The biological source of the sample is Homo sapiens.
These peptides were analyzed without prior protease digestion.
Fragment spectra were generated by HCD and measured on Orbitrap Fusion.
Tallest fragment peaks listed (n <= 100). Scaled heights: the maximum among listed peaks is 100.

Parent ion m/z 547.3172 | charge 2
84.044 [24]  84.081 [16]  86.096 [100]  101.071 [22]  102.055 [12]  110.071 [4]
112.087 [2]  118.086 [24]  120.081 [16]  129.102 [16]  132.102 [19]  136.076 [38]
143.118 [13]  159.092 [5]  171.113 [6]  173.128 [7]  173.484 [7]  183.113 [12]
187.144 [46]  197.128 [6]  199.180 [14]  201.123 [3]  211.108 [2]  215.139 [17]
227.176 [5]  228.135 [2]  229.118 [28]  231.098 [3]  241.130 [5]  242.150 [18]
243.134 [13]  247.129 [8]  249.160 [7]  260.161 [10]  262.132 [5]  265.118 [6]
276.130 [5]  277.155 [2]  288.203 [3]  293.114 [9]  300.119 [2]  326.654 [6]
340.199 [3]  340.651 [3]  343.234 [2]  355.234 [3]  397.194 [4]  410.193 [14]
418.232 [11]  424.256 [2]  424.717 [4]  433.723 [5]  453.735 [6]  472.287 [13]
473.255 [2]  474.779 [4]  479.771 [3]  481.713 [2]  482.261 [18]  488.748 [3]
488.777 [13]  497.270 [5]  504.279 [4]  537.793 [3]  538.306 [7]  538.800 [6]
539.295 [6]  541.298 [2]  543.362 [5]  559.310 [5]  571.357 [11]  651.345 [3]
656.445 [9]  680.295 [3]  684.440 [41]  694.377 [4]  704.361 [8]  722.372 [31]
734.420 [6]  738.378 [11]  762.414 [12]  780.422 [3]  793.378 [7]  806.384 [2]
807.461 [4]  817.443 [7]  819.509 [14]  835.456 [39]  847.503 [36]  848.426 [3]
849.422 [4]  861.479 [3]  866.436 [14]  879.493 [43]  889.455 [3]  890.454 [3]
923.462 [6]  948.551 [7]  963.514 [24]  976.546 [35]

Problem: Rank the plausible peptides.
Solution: TITRVLYEV
Reliability: 99%
Runners-up: none

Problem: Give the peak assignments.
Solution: 118.086 (y1), 247.129 (y2), 410.193 (y3), 879.493 (y7), 215.139 (b2), 472.287 (b4), 571.357 (b5), 684.440 (b6), 847.503 (b7), 424.256 (b7 2+), 976.546 (b8), 488.777 (b8 2+), 229.118 (y2-H2O), 861.479 (y7-H2O), 197.128 (b2-H2O), 228.135 (b4-NH3 2+), 479.771 (b8-H2O 2+), 187.144 (a2), 543.362 (a5), 656.445 (a6), 819.509 (a7), 948.551 (a8), 538.306 (precursor-H2O 2+), 538.800 (precursor-NH3 2+), 249.160 (LY-CO internal), 265.118 (YE-CO internal), 277.155 (LY internal), 293.114 (YE internal), 84.044 (Imm-E-H2O), 86.096 (Imm-L/I), 102.055 (Imm-E), 112.087 (Imm-R-NH3), 136.076 (Imm-Y)

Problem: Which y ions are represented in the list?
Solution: y1, y2, y3 and y7.

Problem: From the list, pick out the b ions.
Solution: b2, b4, b5, b6, b7 and b8.

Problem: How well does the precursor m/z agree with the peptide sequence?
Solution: The expected m/z is 547.3162, making the error +1.8 ppm.

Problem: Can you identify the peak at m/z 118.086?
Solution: The identity of the m/z 118.086 peak is y1: the last residue (V), charge 1+.